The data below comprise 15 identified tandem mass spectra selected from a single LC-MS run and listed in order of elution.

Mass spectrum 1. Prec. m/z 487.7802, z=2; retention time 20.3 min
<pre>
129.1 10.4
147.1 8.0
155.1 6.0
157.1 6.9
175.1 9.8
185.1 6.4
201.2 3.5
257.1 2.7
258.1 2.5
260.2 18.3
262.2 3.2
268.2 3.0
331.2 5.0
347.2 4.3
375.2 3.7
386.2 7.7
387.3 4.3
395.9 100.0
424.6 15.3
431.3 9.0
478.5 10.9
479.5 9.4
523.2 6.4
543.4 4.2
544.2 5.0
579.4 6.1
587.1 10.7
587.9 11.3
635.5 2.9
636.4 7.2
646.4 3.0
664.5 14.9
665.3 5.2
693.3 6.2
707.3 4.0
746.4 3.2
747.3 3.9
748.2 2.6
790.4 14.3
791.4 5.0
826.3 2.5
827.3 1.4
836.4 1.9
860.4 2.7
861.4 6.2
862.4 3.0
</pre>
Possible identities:
  LAPGLHGGPR (confidence 99%)
Bonds covered: 8 of 9 | Protein: Cadherin-5 (Cdh5, P55284) | Species: Mus musculus
What each peak is: {"y1": 175.1, "b2": 185.1, "y5 2+": 262.2, "y7 2+": 347.2, "y4": 386.2, "y8 2+": 395.9, "y9 2+": 431.3, "y5": 523.2, "y6": 636.4, "b7": 646.4, "y7": 693.3, "y8": 790.4, "y8 M+1": 791.4, "y9": 861.4, "y9 M+1": 862.4}

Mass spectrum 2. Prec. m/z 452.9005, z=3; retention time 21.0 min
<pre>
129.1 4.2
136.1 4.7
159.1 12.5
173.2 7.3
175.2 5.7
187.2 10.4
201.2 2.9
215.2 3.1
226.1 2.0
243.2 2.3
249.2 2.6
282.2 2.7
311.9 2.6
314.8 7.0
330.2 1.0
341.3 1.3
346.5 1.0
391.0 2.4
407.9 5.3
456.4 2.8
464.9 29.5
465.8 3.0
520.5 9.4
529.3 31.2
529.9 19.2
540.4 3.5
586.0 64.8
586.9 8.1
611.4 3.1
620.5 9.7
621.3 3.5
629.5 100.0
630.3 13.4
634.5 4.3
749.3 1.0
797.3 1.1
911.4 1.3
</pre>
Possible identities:
  VSLENGEAPRER (confidence 99%)
Bonds covered: 7 of 11 | Protein: Brefeldin A-inhibited guanine nucleotide-exchange protein 2 (Arfgef2, A2A5R2) | Species: Mus musculus
What each peak is: {"a2": 159.1, "y1": 175.2, "b2": 187.2, "b3-H2O": 282.2, "y5 2+": 314.8, "y10 3+": 391.0, "y7 2+": 407.9, "y8 2+": 464.9, "y9-H2O 2+": 520.5, "y9 2+": 529.3, "y4-NH3": 540.4, "y10 2+": 586.0, "y5-NH3": 611.4, "y11-H2O 2+": 620.5, "y11 2+": 629.5}

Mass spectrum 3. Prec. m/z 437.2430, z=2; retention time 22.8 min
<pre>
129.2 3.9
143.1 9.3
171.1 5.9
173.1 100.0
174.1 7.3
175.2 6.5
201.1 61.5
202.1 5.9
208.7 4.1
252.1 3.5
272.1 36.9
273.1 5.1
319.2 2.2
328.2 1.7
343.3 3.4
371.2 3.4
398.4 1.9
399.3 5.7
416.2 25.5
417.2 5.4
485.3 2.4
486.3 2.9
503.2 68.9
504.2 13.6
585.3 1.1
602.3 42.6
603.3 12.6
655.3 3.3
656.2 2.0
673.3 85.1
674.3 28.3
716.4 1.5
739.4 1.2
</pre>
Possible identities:
  SLAVSPSGR (confidence 99%)
Bonds covered: 6 of 8 | Protein: WD repeat-containing protein 81 (Wdr81, Q5ND34) | Species: Mus musculus
What each peak is: {"a2": 173.1, "y1": 175.2, "b2": 201.1, "y4 2+": 208.7, "y5 2+": 252.1, "b3": 272.1, "y3": 319.2, "a4": 343.3, "b4": 371.2, "y4-NH3": 399.3, "y4": 416.2, "y4 M+1": 417.2, "y5-H2O": 485.3, "y5-NH3": 486.3, "y5": 503.2, "y5 M+1": 504.2, "y6-NH3": 585.3, "y6": 602.3, "y6 M+1": 603.3, "y7-H2O": 655.3, "y7": 673.3, "y7 M+1": 674.3}

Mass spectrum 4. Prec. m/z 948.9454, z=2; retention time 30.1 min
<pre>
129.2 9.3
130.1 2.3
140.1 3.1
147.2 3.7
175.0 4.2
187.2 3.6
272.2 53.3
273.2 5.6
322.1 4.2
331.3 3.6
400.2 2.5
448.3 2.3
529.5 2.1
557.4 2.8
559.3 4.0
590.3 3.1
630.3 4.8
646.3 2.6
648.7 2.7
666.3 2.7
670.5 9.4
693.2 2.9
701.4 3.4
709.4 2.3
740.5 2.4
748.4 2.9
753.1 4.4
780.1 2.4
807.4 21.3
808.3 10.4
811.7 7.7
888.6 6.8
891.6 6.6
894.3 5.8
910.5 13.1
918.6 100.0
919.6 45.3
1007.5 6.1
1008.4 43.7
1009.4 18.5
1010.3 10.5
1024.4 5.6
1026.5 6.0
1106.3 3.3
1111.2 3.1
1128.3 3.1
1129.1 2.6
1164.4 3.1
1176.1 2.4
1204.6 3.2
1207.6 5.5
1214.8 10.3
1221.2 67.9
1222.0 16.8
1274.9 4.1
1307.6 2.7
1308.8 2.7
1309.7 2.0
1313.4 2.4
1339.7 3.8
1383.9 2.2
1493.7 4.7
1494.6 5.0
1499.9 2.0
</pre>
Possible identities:
  KDSFSQESSPSSPSDLAK (confidence 90%)
Bonds covered: 3 of 17 | Protein: Protein piccolo (Pclo, Q9QYX7) | Species: Mus musculus
What each peak is: {"y1-H2O": 129.2, "y1": 147.2, "y6": 630.3, "b6": 693.2, "b8-H2O": 891.6, "y12": 1204.6}

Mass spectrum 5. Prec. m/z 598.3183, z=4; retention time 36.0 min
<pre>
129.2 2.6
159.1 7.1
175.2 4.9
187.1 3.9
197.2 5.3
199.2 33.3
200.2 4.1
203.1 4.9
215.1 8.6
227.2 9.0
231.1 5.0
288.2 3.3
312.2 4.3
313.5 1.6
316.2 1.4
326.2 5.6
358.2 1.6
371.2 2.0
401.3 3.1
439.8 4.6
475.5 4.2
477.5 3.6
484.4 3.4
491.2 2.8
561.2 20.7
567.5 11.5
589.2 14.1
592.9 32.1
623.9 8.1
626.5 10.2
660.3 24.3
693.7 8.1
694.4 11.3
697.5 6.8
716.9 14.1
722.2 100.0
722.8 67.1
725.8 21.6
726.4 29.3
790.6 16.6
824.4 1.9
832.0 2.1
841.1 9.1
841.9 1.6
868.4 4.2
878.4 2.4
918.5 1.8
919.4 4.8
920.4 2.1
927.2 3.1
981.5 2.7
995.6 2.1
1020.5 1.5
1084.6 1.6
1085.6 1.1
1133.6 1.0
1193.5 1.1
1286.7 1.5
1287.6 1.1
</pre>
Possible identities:
  LIWTSNRNVILMAHDGKEHR (confidence 99%)
Bonds covered: 7 of 19 | Protein: WD repeat-containing protein 7 (Wdr7, Q920I9) | Species: Mus musculus
What each peak is: {"W immonium": 159.1, "y1": 175.2, "a2": 199.2, "b2": 227.2, "y2": 312.2, "y7 2+": 439.8, "y8 2+": 475.5, "b15 3+ or y10-NH3 2+": 589.2, "y5": 626.5, "y17 3+": 660.3, "b6-H2O": 697.5, "y7": 878.4}

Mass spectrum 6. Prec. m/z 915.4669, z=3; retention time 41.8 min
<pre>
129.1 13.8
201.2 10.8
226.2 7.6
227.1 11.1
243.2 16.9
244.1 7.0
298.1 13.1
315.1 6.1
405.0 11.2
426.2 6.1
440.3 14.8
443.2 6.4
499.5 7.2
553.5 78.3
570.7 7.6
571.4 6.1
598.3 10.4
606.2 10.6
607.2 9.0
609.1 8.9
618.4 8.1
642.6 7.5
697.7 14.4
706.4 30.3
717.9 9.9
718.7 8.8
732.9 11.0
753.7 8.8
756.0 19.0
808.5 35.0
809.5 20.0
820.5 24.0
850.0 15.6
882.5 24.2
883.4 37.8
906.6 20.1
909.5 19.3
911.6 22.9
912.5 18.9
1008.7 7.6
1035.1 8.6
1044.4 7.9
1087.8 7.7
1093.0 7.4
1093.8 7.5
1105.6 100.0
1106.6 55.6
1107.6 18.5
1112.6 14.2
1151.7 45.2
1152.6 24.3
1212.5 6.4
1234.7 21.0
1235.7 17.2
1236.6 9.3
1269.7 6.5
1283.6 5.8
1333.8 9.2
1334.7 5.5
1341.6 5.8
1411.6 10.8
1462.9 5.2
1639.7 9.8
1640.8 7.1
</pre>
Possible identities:
  AENKPGDENANAAEVEPEAPLVVRPK (confidence 99%)
Bonds covered: 13 of 25 | Protein: G-protein coupled receptor-associated sorting protein 1 (Gprasp1, Q5U4C1) | Species: Mus musculus
What each peak is: {"y1-H2O": 129.1, "b2": 201.2, "y2-H2O": 226.2, "y2-NH3": 227.1, "b3-NH3": 298.1, "b3": 315.1, "y7 2+": 405.0, "b4-NH3": 426.2, "y8 2+": 440.3, "b4": 443.2, "y4": 499.5, "y10 2+": 553.5, "b11 2+": 570.7, "y5": 598.3, "b12 2+": 606.2, "b14-NH3 2+ or b14-H2O 2+": 697.7, "b14 2+": 706.4, "b15 2+": 756.0, "y7": 808.5, "y7 M+1": 809.5, "b16 2+": 820.5, "p-H2O 3+": 909.5, "y10-H2O": 1087.8, "y10": 1105.6, "y10 M+1": 1106.6, "y22 2+": 1151.7, "y11": 1234.7, "y11 M+1": 1235.7, "y12": 1333.8, "y12 M+1": 1334.7, "b14": 1411.6, "y13": 1462.9, "b16": 1639.7, "b16 M+1": 1640.8}

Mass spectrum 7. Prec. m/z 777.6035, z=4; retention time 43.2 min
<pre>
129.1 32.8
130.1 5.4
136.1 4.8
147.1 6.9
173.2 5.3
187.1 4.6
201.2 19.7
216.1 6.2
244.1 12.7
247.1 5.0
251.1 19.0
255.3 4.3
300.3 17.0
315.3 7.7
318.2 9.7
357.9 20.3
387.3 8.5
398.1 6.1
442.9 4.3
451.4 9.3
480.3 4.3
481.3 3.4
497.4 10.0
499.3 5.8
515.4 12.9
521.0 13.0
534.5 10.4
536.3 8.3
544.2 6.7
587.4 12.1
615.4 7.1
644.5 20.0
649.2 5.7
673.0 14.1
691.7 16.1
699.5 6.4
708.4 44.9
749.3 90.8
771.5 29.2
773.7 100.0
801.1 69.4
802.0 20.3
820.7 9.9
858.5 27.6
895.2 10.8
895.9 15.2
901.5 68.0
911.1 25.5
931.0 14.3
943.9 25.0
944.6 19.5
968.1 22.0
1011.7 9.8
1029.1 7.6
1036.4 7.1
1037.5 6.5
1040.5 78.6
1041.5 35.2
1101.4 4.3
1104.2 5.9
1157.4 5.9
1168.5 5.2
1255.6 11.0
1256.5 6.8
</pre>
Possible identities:
  DYKELEEEHNGYPSEAEADQALRDGNK (confidence 99%)
Bonds covered: 11 of 26 | Protein: phosphatidylinositol-3,5-bisphosphate 3-phosphatase (Mtmr1, F6T9H9) | Species: Mus musculus
What each peak is: {"y1-H2O": 129.1, "Y immonium": 136.1, "y1": 147.1, "y2-NH3": 244.1, "a2": 251.1, "y3-H2O": 300.3, "y3": 318.2, "y7 2+": 387.3, "y8 2+": 451.4, "y15 3+": 534.5, "b4": 536.3, "b9 2+": 587.4, "b10 2+ or y12 2+": 644.5, "b5": 649.2, "b11 2+": 673.0, "y19 3+": 691.7, "y13 2+": 708.4, "y15 2+": 801.1, "y22 3+": 820.7, "y23 3+": 858.5, "y8": 901.5, "y17 2+ or b15 2+": 911.1, "b24 3+": 931.0, "y25 3+ or b25-H2O 3+": 943.9, "y18 2+": 968.1, "b19 2+": 1104.2}

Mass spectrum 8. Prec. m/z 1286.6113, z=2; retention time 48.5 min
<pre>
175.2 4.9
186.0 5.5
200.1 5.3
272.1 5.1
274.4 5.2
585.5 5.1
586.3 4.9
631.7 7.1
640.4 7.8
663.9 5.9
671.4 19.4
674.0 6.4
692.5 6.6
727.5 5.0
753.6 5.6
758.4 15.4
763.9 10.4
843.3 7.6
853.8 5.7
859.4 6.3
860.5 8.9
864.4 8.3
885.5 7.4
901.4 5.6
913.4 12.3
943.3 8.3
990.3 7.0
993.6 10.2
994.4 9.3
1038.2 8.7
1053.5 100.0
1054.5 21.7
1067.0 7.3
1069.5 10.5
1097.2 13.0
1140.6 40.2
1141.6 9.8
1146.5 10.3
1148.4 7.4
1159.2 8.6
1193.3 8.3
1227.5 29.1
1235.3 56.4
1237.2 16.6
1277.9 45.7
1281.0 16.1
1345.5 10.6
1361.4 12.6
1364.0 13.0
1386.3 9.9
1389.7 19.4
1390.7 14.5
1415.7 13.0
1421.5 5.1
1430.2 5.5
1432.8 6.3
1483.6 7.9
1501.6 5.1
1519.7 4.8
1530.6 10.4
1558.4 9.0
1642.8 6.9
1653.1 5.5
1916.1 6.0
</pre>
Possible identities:
  QAEDTISNASSQLSSPPTSPQSSPR (confidence 90%)
Bonds covered: 9 of 24 | Protein: Rap guanine nucleotide exchange factor 2 (Rapgef2, Q8CHG7) | Species: Mus musculus
What each peak is: {"y1": 175.2, "b2": 200.1, "y2": 272.1, "b6-H2O": 640.4, "y6": 671.4, "b7-H2O": 727.5, "y7": 758.4, "b9-NH3": 913.4, "y10": 1053.5, "y10 M+1": 1054.5, "y11": 1140.6, "y11 M+1": 1141.6, "y12": 1227.5, "p-H2O 2+": 1277.9, "b13": 1345.5, "b14-NH3": 1415.7, "b14": 1432.8, "b15-H2O": 1501.6, "b15": 1519.7, "y16": 1642.8}

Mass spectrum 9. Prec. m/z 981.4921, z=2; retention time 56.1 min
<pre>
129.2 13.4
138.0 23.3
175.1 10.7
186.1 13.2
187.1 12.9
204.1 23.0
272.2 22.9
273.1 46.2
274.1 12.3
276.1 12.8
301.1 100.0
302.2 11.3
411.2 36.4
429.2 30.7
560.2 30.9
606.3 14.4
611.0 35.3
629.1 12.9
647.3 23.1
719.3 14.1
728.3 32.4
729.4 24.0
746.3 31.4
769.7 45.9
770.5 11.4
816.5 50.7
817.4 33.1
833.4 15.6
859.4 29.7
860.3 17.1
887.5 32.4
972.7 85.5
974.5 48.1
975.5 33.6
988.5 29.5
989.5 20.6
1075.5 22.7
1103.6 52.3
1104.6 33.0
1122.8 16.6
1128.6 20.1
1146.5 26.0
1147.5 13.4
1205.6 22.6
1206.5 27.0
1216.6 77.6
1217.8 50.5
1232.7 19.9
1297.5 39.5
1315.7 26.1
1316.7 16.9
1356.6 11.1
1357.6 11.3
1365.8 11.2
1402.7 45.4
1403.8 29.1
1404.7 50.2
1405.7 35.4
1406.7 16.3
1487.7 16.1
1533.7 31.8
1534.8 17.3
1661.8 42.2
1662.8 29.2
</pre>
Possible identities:
  HYQMSVLESAPISSTVGR (confidence 99%)
Bonds covered: 12 of 17 | Protein: Cadherin-20 (Cdh20, Q9Z0M3) | Species: Mus musculus
What each peak is: {"y1": 175.1, "a2": 273.1, "b2": 301.1, "b3-H2O": 411.2, "b3": 429.2, "b4": 560.2, "y6": 606.3, "b5-H2O": 629.1, "b5": 647.3, "y7": 719.3, "b6-H2O": 728.3, "b6": 746.3, "y8": 816.5, "y8 M+1": 817.4, "b7": 859.4, "b7 M+1": 860.3, "y9": 887.5, "p-H2O 2+": 972.7, "y10": 974.5, "y10 M+1": 975.5, "b8": 988.5, "b8 M+1": 989.5, "b9": 1075.5, "y11": 1103.6, "y11 M+1": 1104.6, "b10": 1146.5, "b10 M+1": 1147.5, "y12": 1216.6, "y12 M+1": 1217.8, "y13": 1315.7, "y13 M+1": 1316.7, "b12": 1356.6, "b12 M+1": 1357.6, "y14": 1402.7, "y14 M+1": 1403.8, "y15": 1533.7, "y15 M+1": 1534.8, "y16": 1661.8, "y16 M+1": 1662.8}

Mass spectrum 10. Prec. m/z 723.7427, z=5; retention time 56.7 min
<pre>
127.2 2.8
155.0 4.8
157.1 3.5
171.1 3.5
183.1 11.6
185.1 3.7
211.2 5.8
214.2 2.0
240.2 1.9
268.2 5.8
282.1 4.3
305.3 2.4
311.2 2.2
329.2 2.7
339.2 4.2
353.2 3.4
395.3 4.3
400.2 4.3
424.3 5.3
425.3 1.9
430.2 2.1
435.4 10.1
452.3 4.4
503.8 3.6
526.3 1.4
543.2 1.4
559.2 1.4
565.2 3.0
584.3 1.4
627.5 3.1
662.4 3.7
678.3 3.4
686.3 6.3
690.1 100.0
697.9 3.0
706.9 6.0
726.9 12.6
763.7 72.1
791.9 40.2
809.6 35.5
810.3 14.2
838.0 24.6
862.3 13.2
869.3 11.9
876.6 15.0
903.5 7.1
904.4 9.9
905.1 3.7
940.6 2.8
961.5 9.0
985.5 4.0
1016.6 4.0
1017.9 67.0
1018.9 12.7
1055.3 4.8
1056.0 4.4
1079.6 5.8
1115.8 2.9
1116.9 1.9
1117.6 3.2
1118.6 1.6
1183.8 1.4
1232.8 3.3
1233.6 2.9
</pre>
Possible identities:
  LGPLALPEDHYERTTPDGSIGEMEHPENEPAGR (confidence 90%)
Bonds covered: 10 of 32 | Protein: Protocadherin 1 (Pcdh1, E0CXD4) | Species: Mus musculus
What each peak is: {"y1-H2O": 157.1, "b2": 171.1, "y2-H2O": 214.2, "b3": 268.2, "y4": 400.2, "y8 2+": 435.4, "b5": 452.3, "y9 2+": 503.8, "b7": 662.4, "y13 2+": 726.9, "y8": 869.3, "y18 2+": 961.5, "y27 3+": 1017.9}

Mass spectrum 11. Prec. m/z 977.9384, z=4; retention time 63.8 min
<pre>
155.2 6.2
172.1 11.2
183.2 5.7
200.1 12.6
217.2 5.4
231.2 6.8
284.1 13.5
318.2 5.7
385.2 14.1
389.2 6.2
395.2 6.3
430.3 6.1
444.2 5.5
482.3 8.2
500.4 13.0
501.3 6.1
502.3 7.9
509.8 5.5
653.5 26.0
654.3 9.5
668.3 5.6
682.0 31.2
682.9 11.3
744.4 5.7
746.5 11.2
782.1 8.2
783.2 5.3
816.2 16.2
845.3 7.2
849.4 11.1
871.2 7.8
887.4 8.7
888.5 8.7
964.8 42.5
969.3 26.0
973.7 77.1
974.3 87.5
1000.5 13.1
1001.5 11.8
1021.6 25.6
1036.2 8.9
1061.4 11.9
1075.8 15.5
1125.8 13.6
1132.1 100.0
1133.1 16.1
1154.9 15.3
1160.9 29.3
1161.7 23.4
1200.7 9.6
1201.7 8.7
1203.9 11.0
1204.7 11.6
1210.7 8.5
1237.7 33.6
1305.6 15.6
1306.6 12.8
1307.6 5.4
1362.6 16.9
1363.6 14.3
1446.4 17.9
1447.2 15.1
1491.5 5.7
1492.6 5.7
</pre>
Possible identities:
  QATESPAYGIPLKDGSEQTDEEAEGPFSDDEMVTHK (confidence 90%)
Bonds covered: 14 of 35 | Protein: Receptor expression-enhancing protein 3 (Reep3, Q99KK1) | Species: Mus musculus
What each peak is: {"a2": 172.1, "b2-NH3": 183.2, "b2": 200.1, "y2": 284.1, "y3": 385.2, "b10 2+": 509.8, "y11 2+": 653.5, "b7-NH3": 668.3, "y12 2+": 682.0, "y6": 744.4, "y13 2+": 746.5, "y14 2+": 782.1, "b9-H2O": 887.4, "b9-NH3 or y24-H2O 3+": 888.5, "y26 3+": 964.8, "p-H2O 4+": 973.7, "y8": 974.3, "b10-H2O": 1000.5, "b20-H2O 2+": 1036.2, "y9": 1061.4, "y29 3+": 1075.8, "y32 3+": 1160.9, "b23-H2O 2+ or a12": 1200.7, "y33 3+": 1203.9, "y11": 1305.6, "y11 M+1": 1306.6, "y12": 1362.6, "y12 M+1": 1363.6, "y26 2+": 1446.4, "y13": 1491.5, "y13 M+1": 1492.6}

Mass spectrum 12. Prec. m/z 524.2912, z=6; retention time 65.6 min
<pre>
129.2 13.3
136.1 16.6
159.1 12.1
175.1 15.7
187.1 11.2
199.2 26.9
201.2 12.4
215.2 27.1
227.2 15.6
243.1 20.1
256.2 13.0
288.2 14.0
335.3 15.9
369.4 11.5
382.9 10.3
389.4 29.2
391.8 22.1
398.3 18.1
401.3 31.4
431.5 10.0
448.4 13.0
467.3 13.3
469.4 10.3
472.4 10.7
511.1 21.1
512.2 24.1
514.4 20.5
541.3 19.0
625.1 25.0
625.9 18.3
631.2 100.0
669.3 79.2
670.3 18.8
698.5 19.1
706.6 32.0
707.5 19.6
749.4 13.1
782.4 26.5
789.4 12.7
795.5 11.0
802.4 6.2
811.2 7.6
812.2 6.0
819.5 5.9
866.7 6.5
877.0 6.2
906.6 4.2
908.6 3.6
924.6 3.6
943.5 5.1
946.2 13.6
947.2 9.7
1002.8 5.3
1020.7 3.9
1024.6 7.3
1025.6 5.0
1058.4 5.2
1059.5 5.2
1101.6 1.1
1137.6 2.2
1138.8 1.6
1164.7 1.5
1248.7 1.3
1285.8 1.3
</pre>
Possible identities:
  ASRPEQLLELLGSDHSLHHNHAALILIR (confidence 99%)
Bonds covered: 15 of 27 | Protein: FAST kinase domain-containing protein 4 (Tbrg4, Q91YM4) | Species: Mus musculus
What each peak is: {"b2": 159.1, "y1": 175.1, "y3 2+": 201.2, "y2": 288.2, "b6 2+": 335.3, "b7 2+": 391.8, "y3": 401.3, "b8 2+": 448.4, "y9 2+": 511.1, "y4": 514.4, "b5": 541.3, "y17 3+": 631.2, "b6": 669.3, "b6 M+1": 670.3, "y6": 698.5, "y19 3+": 706.6, "y20 3+": 749.4, "b7": 782.4, "y8": 906.6, "y16-H2O 2+": 908.6, "y17 2+": 946.2, "y18 2+": 1002.8, "y9": 1020.7, "b9": 1024.6, "b9 M+1": 1025.6, "b10": 1137.6}

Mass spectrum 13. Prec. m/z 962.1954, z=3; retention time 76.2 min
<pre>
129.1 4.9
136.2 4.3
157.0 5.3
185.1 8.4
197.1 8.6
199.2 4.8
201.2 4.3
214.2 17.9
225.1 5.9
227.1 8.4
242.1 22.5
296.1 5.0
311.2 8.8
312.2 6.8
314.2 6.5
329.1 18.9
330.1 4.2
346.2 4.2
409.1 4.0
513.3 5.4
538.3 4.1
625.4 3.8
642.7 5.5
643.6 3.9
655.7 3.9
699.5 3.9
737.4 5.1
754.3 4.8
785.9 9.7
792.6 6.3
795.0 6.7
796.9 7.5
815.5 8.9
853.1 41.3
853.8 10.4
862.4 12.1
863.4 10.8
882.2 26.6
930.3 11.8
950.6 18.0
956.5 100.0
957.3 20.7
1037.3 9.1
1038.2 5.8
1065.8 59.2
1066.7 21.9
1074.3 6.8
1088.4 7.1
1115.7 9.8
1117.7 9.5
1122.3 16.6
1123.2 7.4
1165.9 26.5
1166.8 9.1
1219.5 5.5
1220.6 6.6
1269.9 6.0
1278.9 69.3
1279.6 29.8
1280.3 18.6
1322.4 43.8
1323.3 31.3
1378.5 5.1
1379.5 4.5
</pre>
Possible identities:
  QLSPESLGTLQFGELSLGKEEKGPLVK (confidence 90%)
Bonds covered: 9 of 26 | Protein: Microtubule-associated protein 1A (Map1a, Q9QYR6) | Species: Mus musculus
What each peak is: {"y1-H2O": 129.1, "a2": 214.2, "b2-NH3": 225.1, "b2": 242.1, "b3-H2O": 311.2, "b3": 329.1, "y5": 513.3, "b5-NH3": 538.3, "b6-NH3": 625.4, "y13 2+": 699.5, "b7-H2O": 737.4, "y24 3+": 853.1, "y25 3+": 882.2, "y17 2+": 930.3, "p-H2O 3+": 956.5, "y19 2+": 1037.3, "y20 2+": 1065.8, "y21 2+": 1122.3, "y22 2+": 1165.9, "y24-H2O 2+": 1269.9, "y24 2+": 1278.9, "y25 2+": 1322.4}

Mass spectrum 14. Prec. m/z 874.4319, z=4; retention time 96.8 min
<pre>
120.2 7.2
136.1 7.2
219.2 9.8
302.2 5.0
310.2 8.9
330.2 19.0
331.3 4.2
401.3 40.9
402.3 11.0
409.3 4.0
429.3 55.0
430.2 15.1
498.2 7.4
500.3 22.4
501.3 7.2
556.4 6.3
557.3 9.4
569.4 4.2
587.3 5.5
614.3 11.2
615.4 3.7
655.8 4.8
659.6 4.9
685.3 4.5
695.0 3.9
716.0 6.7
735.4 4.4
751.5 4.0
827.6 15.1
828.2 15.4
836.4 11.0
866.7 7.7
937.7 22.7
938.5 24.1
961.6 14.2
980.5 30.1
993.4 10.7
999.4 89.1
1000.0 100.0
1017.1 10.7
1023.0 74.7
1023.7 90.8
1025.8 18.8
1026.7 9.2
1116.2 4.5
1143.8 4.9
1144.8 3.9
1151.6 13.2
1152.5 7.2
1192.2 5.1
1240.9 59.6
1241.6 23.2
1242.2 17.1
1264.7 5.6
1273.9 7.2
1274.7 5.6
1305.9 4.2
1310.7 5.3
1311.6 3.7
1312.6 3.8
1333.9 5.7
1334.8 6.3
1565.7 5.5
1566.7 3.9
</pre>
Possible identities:
  (pyro)-QAFVAGGAGSGEPPHVPHHISDVLSDITYYVYK (confidence 99%)
Bonds covered: 19 of 32 | Protein: WD repeat-containing protein 81 (Wdr81, Q5ND34) | Species: Mus musculus
What each peak is: {"F immonium": 120.2, "Y immonium": 136.1, "a3": 302.2, "y2": 310.2, "b3": 330.2, "a4": 401.3, "y3": 409.3, "b4": 429.3, "b4 M+1": 430.2, "b5": 500.3, "b5 M+1": 501.3, "b6": 557.3, "b7": 614.3, "b7 M+1": 615.4, "b8": 685.3, "y5": 735.4, "y21 3+": 827.6, "y6": 836.4, "y25 3+": 937.7, "y26 3+": 961.6, "y27 3+": 980.5, "y28-H2O 3+": 993.4, "y28 3+": 999.4, "b21-H2O 2+": 1000.0, "y29 3+": 1023.0, "y17 2+": 1025.8, "b23 2+": 1116.2, "y19 2+": 1143.8, "y9": 1151.6, "y9 M+1": 1152.5, "y20 2+": 1192.2, "y21 2+": 1240.9, "y10": 1264.7, "b26 2+": 1273.9, "y23 2+": 1333.9, "y13": 1565.7, "y13 M+1": 1566.7}

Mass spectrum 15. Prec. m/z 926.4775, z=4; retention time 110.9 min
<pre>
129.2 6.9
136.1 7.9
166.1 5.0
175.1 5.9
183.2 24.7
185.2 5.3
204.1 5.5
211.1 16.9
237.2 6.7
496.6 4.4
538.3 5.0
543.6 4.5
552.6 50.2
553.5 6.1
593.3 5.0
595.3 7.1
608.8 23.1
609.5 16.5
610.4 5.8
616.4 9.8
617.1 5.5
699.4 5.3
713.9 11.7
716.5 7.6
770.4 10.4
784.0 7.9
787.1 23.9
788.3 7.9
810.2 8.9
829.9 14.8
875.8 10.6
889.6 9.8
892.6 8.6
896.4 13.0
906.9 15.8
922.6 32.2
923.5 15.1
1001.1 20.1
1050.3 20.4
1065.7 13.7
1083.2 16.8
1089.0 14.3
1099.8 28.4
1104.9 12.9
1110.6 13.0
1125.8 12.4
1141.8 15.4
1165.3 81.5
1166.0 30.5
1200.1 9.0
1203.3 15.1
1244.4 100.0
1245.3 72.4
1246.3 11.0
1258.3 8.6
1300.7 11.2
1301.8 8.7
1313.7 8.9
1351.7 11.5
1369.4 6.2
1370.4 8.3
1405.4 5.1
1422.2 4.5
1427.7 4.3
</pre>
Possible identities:
  PITQDNALLHLPLLYEWLQNSLREGGDSPEQR (confidence 90%)
Bonds covered: 11 of 31 | Protein: PDZ domain-containing protein 2 (Pdzd2, E9Q1M1) | Species: Mus musculus
What each peak is: {"Y immonium": 136.1, "y1": 175.1, "a2": 183.2, "b2": 211.1, "b5-NH3": 538.3, "b10 2+": 552.6, "b11 2+": 608.8, "y5": 616.4, "b13 2+": 713.9, "b14 2+ or y7-H2O": 770.4, "y14 2+": 787.1, "y21 3+": 829.9, "y17 2+": 1001.1, "y27 3+": 1050.3, "y30 3+": 1165.3, "y21 2+": 1244.4, "y22 2+": 1300.7, "b12": 1313.7, "y23 2+": 1369.4, "y13-NH3": 1427.7}

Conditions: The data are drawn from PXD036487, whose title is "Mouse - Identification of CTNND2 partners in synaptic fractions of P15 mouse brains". The sample originates from Mus musculus. Experimental condition: strain: Swiss; material: brain synaptic membrane fraction; time: postnatal day 15. For digestion, trypsin was used. Instrument and fragmentation method: Orbitrap Fusion, HCD. The fragment scans are low resolution (about ±0.5 m/z).